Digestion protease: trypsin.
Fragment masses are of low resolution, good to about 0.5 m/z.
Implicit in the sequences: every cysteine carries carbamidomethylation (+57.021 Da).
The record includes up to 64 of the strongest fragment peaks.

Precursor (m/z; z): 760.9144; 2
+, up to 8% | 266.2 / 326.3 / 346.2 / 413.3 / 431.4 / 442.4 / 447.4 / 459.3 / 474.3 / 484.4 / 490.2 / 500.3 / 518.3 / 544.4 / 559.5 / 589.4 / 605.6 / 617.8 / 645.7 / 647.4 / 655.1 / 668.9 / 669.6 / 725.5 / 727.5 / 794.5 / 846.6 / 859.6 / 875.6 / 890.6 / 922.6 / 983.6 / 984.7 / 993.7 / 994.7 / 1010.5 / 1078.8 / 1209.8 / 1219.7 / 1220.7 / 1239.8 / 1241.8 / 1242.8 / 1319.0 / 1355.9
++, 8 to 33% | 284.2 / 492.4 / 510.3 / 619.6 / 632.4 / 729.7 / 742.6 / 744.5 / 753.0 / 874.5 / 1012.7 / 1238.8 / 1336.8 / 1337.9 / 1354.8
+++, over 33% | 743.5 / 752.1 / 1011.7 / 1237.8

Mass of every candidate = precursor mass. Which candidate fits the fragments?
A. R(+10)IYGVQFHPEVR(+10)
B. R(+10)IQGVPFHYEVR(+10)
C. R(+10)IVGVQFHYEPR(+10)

The answer is R(+10)IYGVQFHPEVR(+10), option A.

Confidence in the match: very strong, 99%
Assignments:
m/z 752.1: prec-18^2
m/z 1237.8: b10
m/z 1011.7: b8
m/z 1238.8: b10 M+1
m/z 284.2: y2
m/z 1012.7: b8 M+1
m/z 619.6: b10^2
m/z 510.3: y4
m/z 1354.8: y11
m/z 1336.8: b11
m/z 492.4: y4-18
m/z 874.5: b7
m/z 1337.9: b11 M+1
m/z 1355.9: y11 M+1
m/z 647.4: y5
m/z 1219.7: b10-18
m/z 1241.8: y10
m/z 727.5: b6
m/z 983.6: a8
m/z 846.6: a7
m/z 1209.8: a10
m/z 922.6: y7
m/z 993.7: b8-18
m/z 1242.8: y10 M+1
m/z 794.5: y6
m/z 266.2: y2-18
m/z 875.6: b7 M+1
m/z 500.3: b4
m/z 413.3: y3